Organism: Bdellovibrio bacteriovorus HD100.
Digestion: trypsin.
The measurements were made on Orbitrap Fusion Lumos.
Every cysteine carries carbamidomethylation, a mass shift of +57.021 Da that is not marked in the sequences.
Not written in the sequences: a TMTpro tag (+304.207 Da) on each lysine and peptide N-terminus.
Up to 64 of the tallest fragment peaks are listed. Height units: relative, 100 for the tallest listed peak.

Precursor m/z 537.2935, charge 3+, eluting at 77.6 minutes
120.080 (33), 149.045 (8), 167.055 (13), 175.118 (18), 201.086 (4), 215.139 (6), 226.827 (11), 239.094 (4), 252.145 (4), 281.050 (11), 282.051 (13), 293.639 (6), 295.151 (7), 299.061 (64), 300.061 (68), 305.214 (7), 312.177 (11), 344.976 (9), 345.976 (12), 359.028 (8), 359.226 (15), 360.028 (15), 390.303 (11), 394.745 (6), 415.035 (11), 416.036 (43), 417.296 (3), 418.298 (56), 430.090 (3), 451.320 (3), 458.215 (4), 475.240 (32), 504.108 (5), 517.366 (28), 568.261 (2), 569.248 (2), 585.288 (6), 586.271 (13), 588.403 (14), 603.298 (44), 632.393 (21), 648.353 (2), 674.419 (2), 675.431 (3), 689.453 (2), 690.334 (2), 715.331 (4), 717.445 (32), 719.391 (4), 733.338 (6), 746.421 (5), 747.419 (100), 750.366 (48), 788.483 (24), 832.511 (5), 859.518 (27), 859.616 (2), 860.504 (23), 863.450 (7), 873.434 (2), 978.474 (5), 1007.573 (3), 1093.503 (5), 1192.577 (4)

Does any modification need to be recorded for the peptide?
No, none to report.

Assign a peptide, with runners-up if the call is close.
IVDDLFQYHR
Certainty: confident

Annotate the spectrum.
120.080,immonium F
175.118,y1
293.639,y4-NH3^2+
295.151,y2-NH3
305.214,whole tag
312.177,y2
390.303,a1
418.298,b1
458.215,y3-NH3
475.240,y3
517.366,b2
585.288,y4-H2O
586.271,y4-NH3
603.298,y4
632.393,b3
733.338,y5-NH3
747.419,b4
750.366,y5
832.511,a5
860.504,b5
863.450,y6
978.474,y7
1007.573,b6
1093.503,y8
1192.577,y9

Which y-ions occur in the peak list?
y1, y2, y3, y4, y5, y6, y7, y8 and y9.

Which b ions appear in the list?
b1, b2, b3, b4, b5 and b6.

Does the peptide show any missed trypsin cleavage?
The peptide contains none.